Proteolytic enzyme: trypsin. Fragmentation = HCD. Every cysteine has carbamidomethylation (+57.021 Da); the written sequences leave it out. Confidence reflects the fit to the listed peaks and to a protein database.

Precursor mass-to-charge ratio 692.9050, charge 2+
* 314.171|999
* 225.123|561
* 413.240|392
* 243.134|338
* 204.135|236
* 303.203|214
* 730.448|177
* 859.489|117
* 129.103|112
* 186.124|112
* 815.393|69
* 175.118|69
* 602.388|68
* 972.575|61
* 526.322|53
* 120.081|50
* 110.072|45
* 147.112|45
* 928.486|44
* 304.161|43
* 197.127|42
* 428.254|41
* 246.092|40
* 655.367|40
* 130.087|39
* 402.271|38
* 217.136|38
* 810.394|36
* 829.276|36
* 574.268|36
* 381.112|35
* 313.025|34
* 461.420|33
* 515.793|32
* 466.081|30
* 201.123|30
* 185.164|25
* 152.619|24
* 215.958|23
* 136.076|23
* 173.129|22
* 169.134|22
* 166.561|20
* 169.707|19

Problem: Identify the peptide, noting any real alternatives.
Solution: [Acetyl]-SLAVLEGASLVVGK
P(correct): 99%

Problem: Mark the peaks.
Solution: y1-H2O = 129.103; y1-NH3 = 130.087; y1 = 147.112; int. SL-CO = 173.129; y2-H2O = 186.124; int. SL = 201.123; y2 = 204.135; b2-H2O = 225.123; b2 = 243.134; y3 = 303.203; b3 = 314.171; y4 = 402.271; b4 = 413.240; b5 = 526.322; y6 = 602.388; b6 = 655.367; y8 = 730.448; y9 = 859.489; y10 = 972.575

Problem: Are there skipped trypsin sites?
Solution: Count: 0.

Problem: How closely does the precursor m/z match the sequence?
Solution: The m/z calculates to 692.9059, so the error is -1.4 ppm.

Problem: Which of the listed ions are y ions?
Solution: y1, y2, y3, y4, y6, y8, y9 and y10.

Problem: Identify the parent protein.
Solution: Probable imidazolonepropionase (AMDHD1, Q96NU7), residues 33 to 46.